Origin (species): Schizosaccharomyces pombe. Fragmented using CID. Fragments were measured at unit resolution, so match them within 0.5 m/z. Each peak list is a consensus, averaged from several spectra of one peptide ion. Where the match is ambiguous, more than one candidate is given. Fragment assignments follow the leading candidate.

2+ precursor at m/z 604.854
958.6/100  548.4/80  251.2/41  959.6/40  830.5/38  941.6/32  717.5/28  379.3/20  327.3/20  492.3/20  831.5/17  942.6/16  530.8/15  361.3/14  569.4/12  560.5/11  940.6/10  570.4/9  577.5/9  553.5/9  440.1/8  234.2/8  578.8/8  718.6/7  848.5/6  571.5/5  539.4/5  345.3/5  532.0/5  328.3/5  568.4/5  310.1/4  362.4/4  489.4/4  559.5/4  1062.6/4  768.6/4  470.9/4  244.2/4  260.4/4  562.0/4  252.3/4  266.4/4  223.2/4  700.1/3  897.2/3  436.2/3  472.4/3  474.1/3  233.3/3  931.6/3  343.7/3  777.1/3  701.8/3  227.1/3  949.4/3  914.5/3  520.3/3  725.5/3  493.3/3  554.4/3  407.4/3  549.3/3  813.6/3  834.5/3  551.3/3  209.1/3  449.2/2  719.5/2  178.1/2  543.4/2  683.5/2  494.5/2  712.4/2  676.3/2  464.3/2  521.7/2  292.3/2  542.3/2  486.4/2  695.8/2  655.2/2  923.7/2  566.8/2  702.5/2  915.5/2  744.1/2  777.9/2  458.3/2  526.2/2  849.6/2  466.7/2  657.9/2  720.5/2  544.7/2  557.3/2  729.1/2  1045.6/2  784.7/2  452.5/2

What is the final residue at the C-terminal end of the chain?
K, lysine.

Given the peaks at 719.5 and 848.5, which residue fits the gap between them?
Peak-to-peak difference 129.0; matches glutamate (E), residue mass 129.0.

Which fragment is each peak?
223.2 -> a2, 251.2 -> b2, 361.3 -> y3, 362.4 -> y3+i, 379.3 -> b3, 464.3 -> a4, 472.4 -> y4-H2O, 492.3 -> b4, 493.3 -> b4+i, 548.4 -> y9^2, 577.5 -> a5, 717.5 -> y6, 718.6 -> y6+i, 719.5 -> b6, 830.5 -> y7, 848.5 -> b7, 849.6 -> b7+i, 931.6 -> b8-H2O, 940.6 -> y8-H2O, 941.6 -> y8-NH3, 942.6 -> y8-NH3+i, 958.6 -> y8, 959.6 -> y8+i, 1062.6 -> b9

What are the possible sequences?
LHQLINETIK (confidence 99%)

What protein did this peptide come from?
Probable thiamine biosynthetic bifunctional enzyme (thi4, P40386), residues 494 to 503.

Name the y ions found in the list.
y3, y6, y7, y8 and y9.

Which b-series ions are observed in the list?
b2, b3, b4, b6, b7 and b9.